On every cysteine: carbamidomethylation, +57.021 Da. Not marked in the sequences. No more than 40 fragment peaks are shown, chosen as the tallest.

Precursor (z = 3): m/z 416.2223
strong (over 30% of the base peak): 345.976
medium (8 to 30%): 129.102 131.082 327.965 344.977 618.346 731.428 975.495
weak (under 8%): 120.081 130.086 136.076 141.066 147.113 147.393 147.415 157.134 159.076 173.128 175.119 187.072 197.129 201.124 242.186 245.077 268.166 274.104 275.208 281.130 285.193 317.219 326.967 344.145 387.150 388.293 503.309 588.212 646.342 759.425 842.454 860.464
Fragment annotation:
147.113: y1
275.208: y2
388.293: y3
503.309: y4
618.346: y5
731.428: y6
860.464: y7
975.495: y8
201.124: b2
129.102: y1-H2O
130.086: y1-NH3
842.454: y7-H2O
173.128: a2
274.104: int SAD
344.145: int IDD
Proposed peptide: LSADEIDDLKK, probability 0.99
Modified residues: none
Molecular formula: C53H91N13O21
Source protein: Thyroid receptor-interacting protein 11-like isoform X1 (LOC113505488, A0A7E5WV30)
Organism: Trichoplusia ni
Observed mass: 1245.645 Da

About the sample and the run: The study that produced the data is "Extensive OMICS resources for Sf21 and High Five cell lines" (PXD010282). Species listed for the study: Spodoptera frugiperda and Trichoplusia ni. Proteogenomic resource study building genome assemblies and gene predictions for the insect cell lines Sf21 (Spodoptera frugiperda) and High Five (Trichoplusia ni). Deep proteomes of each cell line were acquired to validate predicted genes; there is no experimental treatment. Sample conditions: strain: High Five; material: cells; extract: tryptic peptides, high pH reversed-phase prefractionated; method: MaxQuant Andromeda peak list, HCD FTMS. enzyme=trypsin. These are deconvoluted peaks, so an ion of higher charge, the precursor included, can appear at its 1+ m/z.